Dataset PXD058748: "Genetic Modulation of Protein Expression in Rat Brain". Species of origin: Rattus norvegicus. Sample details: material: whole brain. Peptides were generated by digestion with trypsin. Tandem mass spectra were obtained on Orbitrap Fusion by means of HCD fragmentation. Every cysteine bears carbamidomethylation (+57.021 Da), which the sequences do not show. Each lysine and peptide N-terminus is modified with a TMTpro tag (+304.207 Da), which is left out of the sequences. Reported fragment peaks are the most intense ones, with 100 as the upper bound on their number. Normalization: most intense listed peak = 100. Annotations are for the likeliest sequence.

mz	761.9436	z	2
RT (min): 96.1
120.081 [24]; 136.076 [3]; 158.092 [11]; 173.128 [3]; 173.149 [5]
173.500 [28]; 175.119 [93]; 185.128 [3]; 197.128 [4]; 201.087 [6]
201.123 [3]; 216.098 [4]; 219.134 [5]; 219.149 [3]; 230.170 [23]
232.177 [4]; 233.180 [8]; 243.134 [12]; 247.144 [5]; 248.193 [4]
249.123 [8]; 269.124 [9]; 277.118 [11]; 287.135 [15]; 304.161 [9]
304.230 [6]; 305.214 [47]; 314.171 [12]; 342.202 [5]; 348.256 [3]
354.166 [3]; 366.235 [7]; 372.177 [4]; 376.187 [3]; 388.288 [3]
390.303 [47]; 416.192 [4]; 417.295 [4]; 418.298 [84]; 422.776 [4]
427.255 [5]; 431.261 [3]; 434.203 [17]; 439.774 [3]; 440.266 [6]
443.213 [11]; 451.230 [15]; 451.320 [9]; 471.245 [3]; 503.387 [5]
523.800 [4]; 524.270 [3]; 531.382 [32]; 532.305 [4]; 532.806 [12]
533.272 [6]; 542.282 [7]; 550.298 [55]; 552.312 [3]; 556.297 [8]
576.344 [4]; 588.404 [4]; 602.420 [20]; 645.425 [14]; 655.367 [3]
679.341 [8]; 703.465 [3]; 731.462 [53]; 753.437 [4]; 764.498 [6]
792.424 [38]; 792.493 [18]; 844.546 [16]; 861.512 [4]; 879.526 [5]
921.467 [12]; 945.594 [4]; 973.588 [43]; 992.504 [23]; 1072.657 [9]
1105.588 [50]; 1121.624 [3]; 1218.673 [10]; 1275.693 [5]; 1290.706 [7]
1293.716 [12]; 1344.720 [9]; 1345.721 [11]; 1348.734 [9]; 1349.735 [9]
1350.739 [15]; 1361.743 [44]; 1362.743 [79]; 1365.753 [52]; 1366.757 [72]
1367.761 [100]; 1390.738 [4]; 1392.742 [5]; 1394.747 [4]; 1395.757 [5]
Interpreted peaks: 120.08 (Imm-F), 158.09 (y1-NH3), 175.12 (y1), 185.13 (internal IA), 201.09 (internal AE), 219.15 (internal VF-CO), 243.13 (internal EL), 247.14 (internal VF), 249.12 (internal FE-CO), 277.12 (internal FE), 287.14 (y2-NH3), 304.16 (y2), 305.21 (intact tag), 314.17 (internal IAE), 342.20 (internal LEV), 354.17 (internal ELE-H2O), 372.18 (internal ELE), 376.19 (internal EVF), 390.30 (a1), 418.30 (b1), 427.26 (internal IAEL), 434.20 (y3-NH3), 443.21 (internal AELE), 451.23 (y3), 471.25 (internal ELEV), 503.39 (a2), 531.38 (b2), 533.27 (y4-NH3), 550.30 (y4), 602.42 (b3), 679.34 (y5), 703.47 (a4), 731.46 (b4), 753.44 (precursor-NH3^2), 792.42 (y6), 844.55 (b5), 921.47 (y7), 945.59 (a6), 973.59 (b6), 992.50 (y8), 1072.66 (b7), 1105.59 (y9)
Best match: IIAELEVFER, 0.99
PTMs: only the fixed ones | Precursor error: -0.1 ppm | Intensity explained: 54% | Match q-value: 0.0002 | Protein: SRC kinase signaling inhibitor 1 (Srcin1, A0ABK0LBK2) | Residues: 1152-1161 | Organism: Rattus norvegicus | Order not shown by the fragments: none